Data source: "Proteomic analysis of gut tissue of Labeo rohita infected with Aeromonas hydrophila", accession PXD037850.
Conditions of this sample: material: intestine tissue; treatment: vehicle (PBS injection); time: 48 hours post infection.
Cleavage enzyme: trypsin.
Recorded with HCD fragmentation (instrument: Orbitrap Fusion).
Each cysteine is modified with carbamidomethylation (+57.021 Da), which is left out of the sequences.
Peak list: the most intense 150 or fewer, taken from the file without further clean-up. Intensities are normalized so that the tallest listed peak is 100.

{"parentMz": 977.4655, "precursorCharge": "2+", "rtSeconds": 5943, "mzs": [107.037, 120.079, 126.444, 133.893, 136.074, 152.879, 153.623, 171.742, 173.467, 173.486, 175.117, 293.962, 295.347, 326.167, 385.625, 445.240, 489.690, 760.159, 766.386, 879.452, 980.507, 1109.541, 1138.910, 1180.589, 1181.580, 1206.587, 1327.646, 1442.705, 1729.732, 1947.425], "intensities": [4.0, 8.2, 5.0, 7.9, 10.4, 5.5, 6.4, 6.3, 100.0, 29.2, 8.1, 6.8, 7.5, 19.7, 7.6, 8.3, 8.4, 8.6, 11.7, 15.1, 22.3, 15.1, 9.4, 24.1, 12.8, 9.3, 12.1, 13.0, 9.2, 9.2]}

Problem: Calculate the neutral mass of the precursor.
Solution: Neutral mass = 2 × (m/z − 1.00728) = 1952.916 Da.

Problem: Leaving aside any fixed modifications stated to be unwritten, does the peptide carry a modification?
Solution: No, there is none to report.

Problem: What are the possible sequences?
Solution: GEDPLDFAETIYNNTVR (99%)

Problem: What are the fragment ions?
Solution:
mz,ion
120.08,immonium F
136.07,immonium Y
175.12,y1
326.17,internal-DPL
766.39,y6
879.45,y7
980.51,y8
1109.54,y9
1180.59,y10
1327.65,y11
1442.71,y12